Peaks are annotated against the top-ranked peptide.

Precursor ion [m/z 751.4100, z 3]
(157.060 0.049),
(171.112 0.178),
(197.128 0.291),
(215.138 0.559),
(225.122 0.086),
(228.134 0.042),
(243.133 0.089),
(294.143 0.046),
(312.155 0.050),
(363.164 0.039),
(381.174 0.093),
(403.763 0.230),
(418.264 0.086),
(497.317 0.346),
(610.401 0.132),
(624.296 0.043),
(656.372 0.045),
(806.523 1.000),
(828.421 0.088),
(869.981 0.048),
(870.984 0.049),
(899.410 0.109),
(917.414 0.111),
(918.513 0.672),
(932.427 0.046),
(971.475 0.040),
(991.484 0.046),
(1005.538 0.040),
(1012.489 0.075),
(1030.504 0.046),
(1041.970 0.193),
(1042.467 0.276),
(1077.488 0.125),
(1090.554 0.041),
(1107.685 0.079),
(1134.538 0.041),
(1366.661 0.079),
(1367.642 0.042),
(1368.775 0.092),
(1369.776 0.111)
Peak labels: y4 = 497.317, y5 +L = 610.401, y7 +PV = 806.523, y7++ = 403.763, y10 +STI = 1107.685, y13 +SSS = 1368.775, y17++ = 869.981, y18++ +P = 918.513, y20++ +SS = 1005.538, b2 +EI = 243.133, b10 = 971.475, b2-H2O = 225.122, b3-H2O = 312.155, a2 = 215.138, int PV = 197.128, y13 isotope = 1369.776
Matches: {"EISSPPSSVSSSSTIPVLPKPR": 0.90}
PTMs: none
Chemical formula: C98H166N26O34
Theoretical neutral mass: 2251.2060 Da
Bond coverage: 9 of 21
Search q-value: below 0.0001
From protein: Protein ECM25 (ECM25, P32525)
Protein positions: 361-382
Organism: Saccharomyces cerevisiae
Observed mass: 2251.208 Da
Stretches of unproven order: E1-I2, P6-V9, S13-I15, P16-V17, P19-R22

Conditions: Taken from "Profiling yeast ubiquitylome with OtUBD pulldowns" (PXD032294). Taxonomy: Saccharomyces cerevisiae. Experimental condition: material: whole cell lysate, affinity pulldown eluate; medium: YPD; time: mid-exponential phase. Digested with trypsin. Tandem mass spectra were obtained on Q Exactive.